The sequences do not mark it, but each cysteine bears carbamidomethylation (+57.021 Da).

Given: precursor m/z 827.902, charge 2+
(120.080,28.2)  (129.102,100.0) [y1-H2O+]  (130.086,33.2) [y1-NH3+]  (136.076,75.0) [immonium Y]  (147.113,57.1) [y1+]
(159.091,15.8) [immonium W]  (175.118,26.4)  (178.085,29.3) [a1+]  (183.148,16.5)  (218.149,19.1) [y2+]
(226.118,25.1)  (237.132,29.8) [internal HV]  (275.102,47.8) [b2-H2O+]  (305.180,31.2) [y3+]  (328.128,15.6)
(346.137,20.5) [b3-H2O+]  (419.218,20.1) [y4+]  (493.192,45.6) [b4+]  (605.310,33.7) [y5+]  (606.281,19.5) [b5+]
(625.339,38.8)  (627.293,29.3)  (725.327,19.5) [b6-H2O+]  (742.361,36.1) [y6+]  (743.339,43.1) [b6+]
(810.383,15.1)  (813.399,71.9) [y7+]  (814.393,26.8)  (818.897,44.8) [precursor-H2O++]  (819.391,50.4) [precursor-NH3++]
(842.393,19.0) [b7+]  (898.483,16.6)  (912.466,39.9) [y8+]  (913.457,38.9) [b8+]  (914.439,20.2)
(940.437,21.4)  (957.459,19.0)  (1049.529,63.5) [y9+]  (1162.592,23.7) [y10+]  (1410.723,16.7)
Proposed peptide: [Acetyl]-YSAELHVAHWNSAK
Confidence in the match: 0.90
PTMs: acetylation on the N-terminus
Calculated monoisotopic mass: 1653.7900 Da
Share of listed intensity explained: 77%
Bond coverage: 10 of 13
Order not fixed by the main ion series: Y1-E4

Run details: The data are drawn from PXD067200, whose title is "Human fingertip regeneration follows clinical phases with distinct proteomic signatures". Organism of origin: Homo sapiens. Recorded for this sample: material: wound fluid; clinical group: fingertip amputation wound; treatment: silicone finger cap. Digestion was done with trypsin. Acquisition was done on Q Exactive HF.